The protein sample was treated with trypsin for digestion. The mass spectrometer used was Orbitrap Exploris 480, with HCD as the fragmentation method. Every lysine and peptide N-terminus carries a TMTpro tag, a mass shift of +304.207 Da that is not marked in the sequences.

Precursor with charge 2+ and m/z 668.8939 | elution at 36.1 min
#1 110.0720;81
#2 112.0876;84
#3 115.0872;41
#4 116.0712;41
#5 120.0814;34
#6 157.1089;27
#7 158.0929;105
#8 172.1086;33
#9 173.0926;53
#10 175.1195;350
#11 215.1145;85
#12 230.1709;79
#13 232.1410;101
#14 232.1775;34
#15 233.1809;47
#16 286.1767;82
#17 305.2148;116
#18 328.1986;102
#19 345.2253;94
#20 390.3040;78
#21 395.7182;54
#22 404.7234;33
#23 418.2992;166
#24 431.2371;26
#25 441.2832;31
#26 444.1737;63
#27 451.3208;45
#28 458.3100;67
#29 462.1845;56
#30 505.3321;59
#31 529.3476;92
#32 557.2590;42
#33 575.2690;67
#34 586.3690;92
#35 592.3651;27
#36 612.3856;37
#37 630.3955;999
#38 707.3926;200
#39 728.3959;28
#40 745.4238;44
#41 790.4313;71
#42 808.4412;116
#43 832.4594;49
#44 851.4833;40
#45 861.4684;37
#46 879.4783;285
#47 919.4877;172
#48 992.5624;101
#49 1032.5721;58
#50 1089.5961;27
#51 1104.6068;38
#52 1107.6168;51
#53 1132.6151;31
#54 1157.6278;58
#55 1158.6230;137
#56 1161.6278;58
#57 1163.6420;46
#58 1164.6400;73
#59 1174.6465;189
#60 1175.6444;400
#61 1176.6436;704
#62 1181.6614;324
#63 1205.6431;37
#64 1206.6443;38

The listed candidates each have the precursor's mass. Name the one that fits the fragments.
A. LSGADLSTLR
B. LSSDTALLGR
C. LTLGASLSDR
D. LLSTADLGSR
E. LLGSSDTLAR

Pick B, LSSDTALLGR. Matches (b and y ions) = 5 for A, 16 for B, 3 for C, 3 for D and 3 for E.

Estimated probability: 0.99
Annotated peaks: y1 = 175.1195; y2 = 232.1410; y3 = 345.2253; y4 = 458.3100; y5 = 529.3476; y6 = 630.3955; y7 = 745.4238; y8 = 832.4594; y9 = 919.4877; b1 = 418.2992; b2 = 505.3321; b3 = 592.3651; b4 = 707.3926; b5 = 808.4412; b6 = 879.4783; b7 = 992.5624; y1-H2O = 157.1089; y1-NH3 = 158.0929; y2-NH3 = 215.1145; y3-NH3 = 328.1986; y4-NH3 = 441.2832; y6-H2O = 612.3856; y7-NH3 = 728.3959; b5-H2O = 790.4313; b6-H2O = 861.4684; a1 = 390.3040; a6 = 851.4833; TA internal = 173.0926; TAL internal = 286.1767; imm R-NH3 = 112.0876; cleaved tag = 305.2148